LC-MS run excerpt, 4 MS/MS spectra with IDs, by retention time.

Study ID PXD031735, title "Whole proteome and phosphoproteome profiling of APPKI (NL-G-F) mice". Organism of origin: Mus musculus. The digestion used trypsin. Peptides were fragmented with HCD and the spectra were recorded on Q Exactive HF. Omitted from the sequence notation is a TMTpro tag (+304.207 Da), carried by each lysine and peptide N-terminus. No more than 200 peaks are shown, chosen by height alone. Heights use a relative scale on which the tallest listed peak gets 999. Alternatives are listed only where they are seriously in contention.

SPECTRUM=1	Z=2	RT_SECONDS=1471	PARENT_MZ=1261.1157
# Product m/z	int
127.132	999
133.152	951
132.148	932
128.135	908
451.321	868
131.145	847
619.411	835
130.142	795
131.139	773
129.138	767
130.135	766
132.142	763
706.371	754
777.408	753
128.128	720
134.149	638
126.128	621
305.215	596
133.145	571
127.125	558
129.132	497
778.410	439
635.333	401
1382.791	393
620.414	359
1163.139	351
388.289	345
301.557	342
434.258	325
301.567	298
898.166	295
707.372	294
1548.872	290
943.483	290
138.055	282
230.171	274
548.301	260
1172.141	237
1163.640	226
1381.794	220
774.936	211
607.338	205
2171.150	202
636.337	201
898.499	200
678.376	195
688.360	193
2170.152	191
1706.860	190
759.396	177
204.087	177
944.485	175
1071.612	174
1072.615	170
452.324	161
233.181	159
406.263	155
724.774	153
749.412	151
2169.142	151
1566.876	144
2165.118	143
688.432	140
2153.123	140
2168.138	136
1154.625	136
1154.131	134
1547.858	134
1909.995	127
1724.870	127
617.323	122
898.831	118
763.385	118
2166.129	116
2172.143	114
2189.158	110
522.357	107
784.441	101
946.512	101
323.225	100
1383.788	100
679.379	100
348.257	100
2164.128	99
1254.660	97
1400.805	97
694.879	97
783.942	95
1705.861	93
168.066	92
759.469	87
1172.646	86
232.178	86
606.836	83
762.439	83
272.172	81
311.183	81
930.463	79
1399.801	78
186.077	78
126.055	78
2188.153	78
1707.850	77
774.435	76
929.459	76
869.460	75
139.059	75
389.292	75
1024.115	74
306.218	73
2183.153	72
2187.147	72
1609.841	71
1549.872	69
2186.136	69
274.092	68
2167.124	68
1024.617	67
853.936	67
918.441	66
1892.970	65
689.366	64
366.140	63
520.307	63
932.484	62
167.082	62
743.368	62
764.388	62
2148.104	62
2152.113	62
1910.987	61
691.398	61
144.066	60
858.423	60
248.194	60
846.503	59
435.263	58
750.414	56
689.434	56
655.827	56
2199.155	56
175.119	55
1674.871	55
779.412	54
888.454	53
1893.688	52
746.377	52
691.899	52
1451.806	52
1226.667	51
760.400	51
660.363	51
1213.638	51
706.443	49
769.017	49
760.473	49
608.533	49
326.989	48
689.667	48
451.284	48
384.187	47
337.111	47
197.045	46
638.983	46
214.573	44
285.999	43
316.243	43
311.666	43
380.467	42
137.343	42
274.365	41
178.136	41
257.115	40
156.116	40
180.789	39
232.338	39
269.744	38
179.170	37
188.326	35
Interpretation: ENSAAPS(ph)PGRPQSAS(ph)PAK selected as M+1
Match confidence: confident
Theoretical neutral mass: 2519.2068 Da
Protein's organism: Mus musculus
Ions assigned: 127.13 = reporter ion, 133.15 = reporter ion, 132.15 = reporter ion, 128.14 = reporter ion, 451.32 = y1, 131.15 = reporter ion, 619.41 = y3, 130.14 = reporter ion, 131.14 = reporter ion, 129.14 = reporter ion, 130.14 = reporter ion, 132.14 = reporter ion, 706.37 = b4, 777.41 = b5, 128.13 = reporter ion, 134.15 = reporter ion, 126.13 = reporter ion, 305.22 = tag ion, 133.15 = reporter ion, 127.13 = reporter ion, 129.13 = reporter ion, 778.41 = b5+i, 635.33 = b3, 1382.79 = y11-H3PO4+i, 620.41 = y3+i, 434.26 = b1, 707.37 = b4+i, 943.48 = b7-H3PO4, 548.30 = b2, 1381.79 = y11-H3PO4, 607.34 = a3, 636.34 = b3+i, 678.38 = a4, 688.36 = b4-H2O, 759.40 = b5-H2O, 944.49 = b7-H3PO4+i, 1071.61 = y8-H3PO4, 1072.62 = y8-H3PO4+i, 452.32 = y1+i, 406.26 = a1, 749.41 = a5, 688.43 = y4-H3PO4, 617.32 = b3-H2O, 522.36 = y2, 1383.79 = y11-H3PO4+2i, 679.38 = a4+i, 759.47 = y5-H3PO4, 311.18 = internal-PGR, 306.22 = tag ion+i, 689.37 = b4-H2O+i, 520.31 = a2, 691.40 = y11-H3PO4^2, 846.50 = y6-H3PO4, 435.26 = b1+i, 750.41 = a5+i, 689.43 = y4-H3PO4+i, 779.41 = b5+2i, 691.90 = y11-H3PO4^2+i, 760.40 = b5-H2O+i, 760.47 = y5-H3PO4+i, 384.19 = internal-PQSA

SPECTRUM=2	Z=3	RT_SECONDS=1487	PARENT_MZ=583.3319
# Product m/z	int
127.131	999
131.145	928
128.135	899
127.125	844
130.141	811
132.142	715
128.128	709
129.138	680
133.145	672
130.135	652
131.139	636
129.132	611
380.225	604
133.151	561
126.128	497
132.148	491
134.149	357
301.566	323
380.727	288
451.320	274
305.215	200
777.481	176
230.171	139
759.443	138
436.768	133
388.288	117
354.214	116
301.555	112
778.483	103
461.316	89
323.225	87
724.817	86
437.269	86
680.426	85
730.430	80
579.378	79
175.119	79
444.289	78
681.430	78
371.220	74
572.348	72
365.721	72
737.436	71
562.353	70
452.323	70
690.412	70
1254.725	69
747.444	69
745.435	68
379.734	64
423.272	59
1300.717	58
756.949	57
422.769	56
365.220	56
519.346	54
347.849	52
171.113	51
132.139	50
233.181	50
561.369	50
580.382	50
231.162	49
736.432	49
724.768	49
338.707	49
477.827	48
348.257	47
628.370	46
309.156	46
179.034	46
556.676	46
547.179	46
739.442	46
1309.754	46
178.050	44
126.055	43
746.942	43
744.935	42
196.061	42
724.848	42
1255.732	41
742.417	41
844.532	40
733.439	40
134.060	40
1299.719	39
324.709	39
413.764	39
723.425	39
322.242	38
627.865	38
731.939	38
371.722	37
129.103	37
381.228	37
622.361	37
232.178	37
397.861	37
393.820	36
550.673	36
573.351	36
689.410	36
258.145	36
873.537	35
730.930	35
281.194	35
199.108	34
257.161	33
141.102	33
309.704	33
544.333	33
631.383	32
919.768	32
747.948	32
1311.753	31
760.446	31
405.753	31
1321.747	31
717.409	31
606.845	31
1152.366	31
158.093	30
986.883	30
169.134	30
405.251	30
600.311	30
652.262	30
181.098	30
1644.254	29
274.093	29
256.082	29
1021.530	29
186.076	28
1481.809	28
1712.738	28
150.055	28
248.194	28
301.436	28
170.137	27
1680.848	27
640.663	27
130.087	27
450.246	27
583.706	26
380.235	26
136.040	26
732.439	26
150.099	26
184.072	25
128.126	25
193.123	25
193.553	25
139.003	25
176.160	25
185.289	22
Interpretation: RQST(ph)LPTQK selected as M+1
Match confidence: fairly confident
Theoretical neutral mass: 1745.9686 Da
Protein's organism: Mus musculus
Ions assigned: 127.13 = reporter ion, 131.15 = reporter ion, 128.14 = reporter ion, 127.13 = reporter ion, 130.14 = reporter ion, 132.14 = reporter ion, 128.13 = reporter ion, 129.14 = reporter ion, 133.15 = reporter ion, 130.14 = reporter ion, 131.14 = reporter ion, 129.13 = reporter ion, 380.23 = b4-H3PO4^2, 133.15 = reporter ion, 126.13 = reporter ion, 132.15 = reporter ion, 134.15 = reporter ion, 380.73 = b4-H3PO4^2+i, 451.32 = y1, 305.22 = tag ion, 777.48 = y4, 759.44 = b4-H3PO4, 436.77 = b5-H3PO4^2, 778.48 = y4+i, 461.32 = b1, 437.27 = b5-H3PO4^2+i, 680.43 = y3, 579.38 = y2, 681.43 = y3+i, 572.35 = b2-NH3, 562.35 = y2-NH3, 452.32 = y1+i, 132.14 = reporter ion, 561.37 = y2-H2O, 580.38 = y2+i, 231.16 = b1^2, 338.71 = b3^2, 381.23 = b4-H3PO4^2+2i, 573.35 = b2-NH3+i, 873.54 = y5-NH3, 760.45 = b4-H3PO4+i, 128.13 = reporter ion

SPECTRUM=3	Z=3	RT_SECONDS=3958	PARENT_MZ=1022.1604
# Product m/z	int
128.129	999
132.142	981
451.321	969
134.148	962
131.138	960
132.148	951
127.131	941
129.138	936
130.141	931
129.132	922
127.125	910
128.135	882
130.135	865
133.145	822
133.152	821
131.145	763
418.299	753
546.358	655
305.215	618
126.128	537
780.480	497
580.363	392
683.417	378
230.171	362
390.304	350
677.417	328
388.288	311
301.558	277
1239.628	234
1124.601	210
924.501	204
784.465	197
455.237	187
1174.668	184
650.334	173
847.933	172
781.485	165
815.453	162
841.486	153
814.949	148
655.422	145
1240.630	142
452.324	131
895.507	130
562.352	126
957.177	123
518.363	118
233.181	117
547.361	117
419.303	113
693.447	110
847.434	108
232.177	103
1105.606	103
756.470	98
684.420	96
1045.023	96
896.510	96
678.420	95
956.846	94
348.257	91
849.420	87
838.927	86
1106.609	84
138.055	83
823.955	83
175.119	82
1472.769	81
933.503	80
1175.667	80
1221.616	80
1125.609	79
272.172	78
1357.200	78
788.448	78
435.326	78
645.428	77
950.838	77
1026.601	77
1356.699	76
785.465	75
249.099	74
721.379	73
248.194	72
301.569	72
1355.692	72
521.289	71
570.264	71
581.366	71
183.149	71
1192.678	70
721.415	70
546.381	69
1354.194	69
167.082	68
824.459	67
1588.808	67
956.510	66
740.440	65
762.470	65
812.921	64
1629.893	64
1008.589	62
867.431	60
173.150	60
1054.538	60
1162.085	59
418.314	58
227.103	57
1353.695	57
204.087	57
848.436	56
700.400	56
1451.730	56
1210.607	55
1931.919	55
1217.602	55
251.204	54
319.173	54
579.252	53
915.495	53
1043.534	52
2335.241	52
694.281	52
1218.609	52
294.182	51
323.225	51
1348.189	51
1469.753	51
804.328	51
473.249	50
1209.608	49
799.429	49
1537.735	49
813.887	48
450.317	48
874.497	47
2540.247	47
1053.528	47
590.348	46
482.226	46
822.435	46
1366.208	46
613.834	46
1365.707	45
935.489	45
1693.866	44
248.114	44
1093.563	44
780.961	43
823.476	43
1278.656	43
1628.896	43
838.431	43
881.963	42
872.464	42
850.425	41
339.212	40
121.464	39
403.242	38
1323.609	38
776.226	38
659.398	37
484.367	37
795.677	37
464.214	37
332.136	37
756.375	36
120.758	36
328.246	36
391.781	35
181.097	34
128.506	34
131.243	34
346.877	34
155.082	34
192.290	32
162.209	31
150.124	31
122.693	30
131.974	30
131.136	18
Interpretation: LQHTGPADDGATRS(ph)PSIDS(ph)IQ(deam)K selected as M+1
Match confidence: fairly confident
Theoretical neutral mass: 3062.4608 Da
Protein's organism: Mus musculus
Ions assigned: 128.13 = reporter ion, 132.14 = reporter ion, 451.32 = y1, 134.15 = reporter ion, 131.14 = reporter ion, 132.15 = reporter ion, 127.13 = reporter ion, 129.14 = reporter ion, 130.14 = reporter ion, 129.13 = reporter ion, 127.13 = reporter ion, 128.14 = reporter ion, 130.14 = reporter ion, 133.15 = reporter ion, 133.15 = reporter ion, 131.15 = reporter ion, 418.30 = b1, 546.36 = b2, 305.22 = tag ion, 126.13 = reporter ion, 580.36 = y2, 683.42 = b3, 390.30 = a1, 1239.63 = b9, 1124.60 = b8, 784.47 = b4, 1174.67 = y8-H3PO4, 847.93 = b14-H3PO4^2+i, 841.49 = b5, 655.42 = a3, 1240.63 = b9+i, 452.32 = y1+i, 562.35 = y2-H2O, 518.36 = a2, 547.36 = b2+i, 419.30 = b1+i, 693.45 = y3, 847.43 = b14-H3PO4^2, 756.47 = a4, 684.42 = b3+i, 1175.67 = y8-H3PO4+i, 1221.62 = b9-H2O, 1125.61 = b8+i, 785.47 = b4+i, 581.37 = y2+i, 762.47 = y4-H3PO4, 812.92 = b13^2, 848.44 = b14-H3PO4^2+2i, 1053.53 = b18-H3PO4^2, 1693.87 = b14-H3PO4, 823.48 = b5-H2O, 131.14 = reporter ion

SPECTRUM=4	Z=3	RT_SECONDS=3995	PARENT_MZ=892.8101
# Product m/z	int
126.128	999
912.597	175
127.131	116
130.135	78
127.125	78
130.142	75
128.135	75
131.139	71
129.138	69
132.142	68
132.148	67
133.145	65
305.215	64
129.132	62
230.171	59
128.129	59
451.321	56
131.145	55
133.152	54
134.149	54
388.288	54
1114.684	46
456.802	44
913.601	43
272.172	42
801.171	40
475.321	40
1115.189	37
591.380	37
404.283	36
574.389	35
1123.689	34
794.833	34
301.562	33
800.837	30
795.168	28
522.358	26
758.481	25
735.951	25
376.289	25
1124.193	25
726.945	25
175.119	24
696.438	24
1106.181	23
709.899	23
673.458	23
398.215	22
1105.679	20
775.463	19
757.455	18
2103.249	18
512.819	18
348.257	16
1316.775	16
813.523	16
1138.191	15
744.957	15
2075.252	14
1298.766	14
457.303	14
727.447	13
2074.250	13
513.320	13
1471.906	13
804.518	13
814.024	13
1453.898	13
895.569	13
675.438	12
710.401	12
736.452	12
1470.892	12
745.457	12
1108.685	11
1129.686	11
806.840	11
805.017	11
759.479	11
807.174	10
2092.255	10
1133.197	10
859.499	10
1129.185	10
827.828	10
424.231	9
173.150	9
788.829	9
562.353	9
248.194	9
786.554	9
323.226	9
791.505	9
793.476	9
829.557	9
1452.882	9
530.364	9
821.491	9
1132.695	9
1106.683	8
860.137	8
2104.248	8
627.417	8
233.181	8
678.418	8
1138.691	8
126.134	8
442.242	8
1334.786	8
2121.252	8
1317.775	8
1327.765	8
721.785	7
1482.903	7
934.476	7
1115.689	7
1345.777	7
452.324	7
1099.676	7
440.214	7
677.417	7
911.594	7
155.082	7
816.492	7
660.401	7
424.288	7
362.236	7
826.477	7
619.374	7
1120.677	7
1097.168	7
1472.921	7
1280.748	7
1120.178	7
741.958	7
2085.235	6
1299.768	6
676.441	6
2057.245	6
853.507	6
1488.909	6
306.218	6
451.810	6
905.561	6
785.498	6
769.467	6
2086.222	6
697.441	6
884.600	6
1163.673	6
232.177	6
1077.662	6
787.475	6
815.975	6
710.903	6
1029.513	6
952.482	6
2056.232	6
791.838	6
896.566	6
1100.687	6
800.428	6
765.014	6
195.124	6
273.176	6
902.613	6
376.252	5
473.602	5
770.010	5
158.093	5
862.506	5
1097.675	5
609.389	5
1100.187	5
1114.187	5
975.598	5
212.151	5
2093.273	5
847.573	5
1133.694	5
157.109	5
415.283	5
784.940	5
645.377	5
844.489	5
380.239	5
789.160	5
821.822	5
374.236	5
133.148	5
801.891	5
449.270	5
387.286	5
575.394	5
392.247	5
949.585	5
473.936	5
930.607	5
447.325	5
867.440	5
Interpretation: VAVVRT(ph)PPKS(ph)PSAS(ph)K
Match confidence: fairly confident
Next best: VAVVRT(ph)PPKS(ph)PS(ph)ASK, doubtful
These differ only in where the modification sits.
Theoretical neutral mass: 2675.4036 Da
Error: +1.8 ppm
Protein's organism: Mus musculus
Ions assigned, assuming the first: 126.13 = reporter ion, 912.60 = b6-H3PO4, 127.13 = reporter ion, 130.14 = reporter ion, 127.13 = reporter ion, 130.14 = reporter ion, 128.14 = reporter ion, 131.14 = reporter ion, 129.14 = reporter ion, 132.14 = reporter ion, 132.15 = reporter ion, 133.15 = reporter ion, 305.22 = tag ion, 129.13 = reporter ion, 128.13 = reporter ion, 451.32 = y1, 131.15 = reporter ion, 133.15 = reporter ion, 134.15 = reporter ion, 456.80 = b6-H3PO4^2, 913.60 = b6-H3PO4+i, 475.32 = b2, 591.38 = y3-H3PO4, 404.28 = b1, 574.39 = b3, 376.29 = a1, 673.46 = b4, 775.46 = y5-H3PO4, 457.30 = b6-H3PO4^2+i, 829.56 = b5, 627.42 = internal-PPK, 678.42 = y4-H3PO4, 126.13 = reporter ion, 452.32 = y1+i, 853.51 = b10-H3PO4^2, 306.22 = tag ion+i, 952.48 = internal-PKS(ph)PSA, 770.01 = b9-H3PO4^2, 415.28 = b5^2, 784.94 = y9-H3PO4^2, 133.15 = reporter ion, 575.39 = b3+i, 447.33 = a2